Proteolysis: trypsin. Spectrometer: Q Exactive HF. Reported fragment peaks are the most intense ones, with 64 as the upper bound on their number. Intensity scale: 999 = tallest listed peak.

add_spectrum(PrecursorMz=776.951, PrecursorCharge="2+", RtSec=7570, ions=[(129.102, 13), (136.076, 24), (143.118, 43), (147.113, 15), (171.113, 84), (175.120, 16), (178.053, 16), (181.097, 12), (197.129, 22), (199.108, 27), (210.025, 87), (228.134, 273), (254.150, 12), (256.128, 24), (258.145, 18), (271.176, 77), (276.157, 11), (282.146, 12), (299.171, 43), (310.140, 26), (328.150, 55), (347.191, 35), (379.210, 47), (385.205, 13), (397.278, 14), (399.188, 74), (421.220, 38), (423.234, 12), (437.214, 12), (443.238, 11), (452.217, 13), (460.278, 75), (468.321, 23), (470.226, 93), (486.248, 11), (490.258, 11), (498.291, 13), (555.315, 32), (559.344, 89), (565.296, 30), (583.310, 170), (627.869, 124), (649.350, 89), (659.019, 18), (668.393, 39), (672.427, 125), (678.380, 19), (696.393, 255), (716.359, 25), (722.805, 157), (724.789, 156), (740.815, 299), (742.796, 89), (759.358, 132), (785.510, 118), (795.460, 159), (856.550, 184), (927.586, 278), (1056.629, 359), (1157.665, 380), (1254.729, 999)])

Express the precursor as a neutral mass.
Applying (m/z − 1.00728) × 2 yields 1551.887 Da.

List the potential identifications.
AVGAPTEAALLVLAEK
Conf.: 99%
Lower-ranked matches: nothing close

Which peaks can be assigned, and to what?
{"147.113": "y1", "276.157": "y2", "347.191": "y3", "460.278": "y4", "559.344": "y5", "672.427": "y6", "785.510": "y7", "856.550": "y8", "927.586": "y9", "1056.629": "y10", "1254.729": "y12", "627.869": "y12^2", "171.113": "b2", "228.134": "b3", "299.171": "b4", "129.102": "y1-H2O", "258.145": "y2-H2O", "143.118": "a2", "271.176": "a4", "181.097": "internal-PT-H2O", "199.108": "internal-PT", "310.140": "internal-PTE-H2O", "328.150": "internal-PTE", "385.205": "internal-EAAL", "397.278": "internal-ALLV", "399.188": "internal-APTE", "470.226": "internal-PTEAA", "583.310": "internal-PTEAAL"}

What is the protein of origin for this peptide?
P-type Ca(2+) transporter (CHLRE_05g242350v5, A0A2K3DSH1), residues 445 to 460.